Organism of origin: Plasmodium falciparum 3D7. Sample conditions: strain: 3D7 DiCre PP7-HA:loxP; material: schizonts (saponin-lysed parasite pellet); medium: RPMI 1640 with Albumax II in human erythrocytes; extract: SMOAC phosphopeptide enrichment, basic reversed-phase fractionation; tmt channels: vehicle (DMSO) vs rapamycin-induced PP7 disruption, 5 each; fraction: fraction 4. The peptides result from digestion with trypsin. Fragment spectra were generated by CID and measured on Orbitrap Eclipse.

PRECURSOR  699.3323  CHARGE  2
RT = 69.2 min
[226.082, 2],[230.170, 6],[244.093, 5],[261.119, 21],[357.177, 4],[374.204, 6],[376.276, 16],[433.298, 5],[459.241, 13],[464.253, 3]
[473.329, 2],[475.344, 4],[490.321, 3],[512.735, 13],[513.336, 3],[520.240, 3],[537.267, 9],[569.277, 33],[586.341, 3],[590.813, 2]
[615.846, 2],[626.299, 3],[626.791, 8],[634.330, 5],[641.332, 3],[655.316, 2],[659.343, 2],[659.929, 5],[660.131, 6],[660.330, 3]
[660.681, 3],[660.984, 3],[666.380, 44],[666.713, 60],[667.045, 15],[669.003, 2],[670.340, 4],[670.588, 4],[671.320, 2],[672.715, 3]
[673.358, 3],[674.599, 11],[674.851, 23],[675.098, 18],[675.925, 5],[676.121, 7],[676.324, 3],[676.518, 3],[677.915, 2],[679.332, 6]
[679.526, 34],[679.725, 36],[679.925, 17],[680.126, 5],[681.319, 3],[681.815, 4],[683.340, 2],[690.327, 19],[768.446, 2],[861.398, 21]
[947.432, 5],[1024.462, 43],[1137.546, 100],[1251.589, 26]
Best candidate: [TMT6plex]-IDC[Carbamidomethyl]NEYINQ
Assignment confidence: 98%
Modified residues: a TMT 6/10/11-plex tag on the N-terminus and carbamidomethylation on C3
Error: +0.3 ppm
Explained intensity: 36%
Source protein: RNA helicase (PF3D7_0209800, Q9TY94)
Organism: Plasmodium falciparum
Precursor neutral mass: 1396.650 Da
Explained peaks: 230.170 intact tag | 244.093 y2-NH3 | 261.119 y2 | 357.177 y3-NH3 | 374.204 y3 | 520.240 y4-NH3 | 537.267 y4 | 690.327 parent-H2O(2+) | 861.398 b5 | 1024.462 b6 | 1137.546 b7 | 1251.589 b8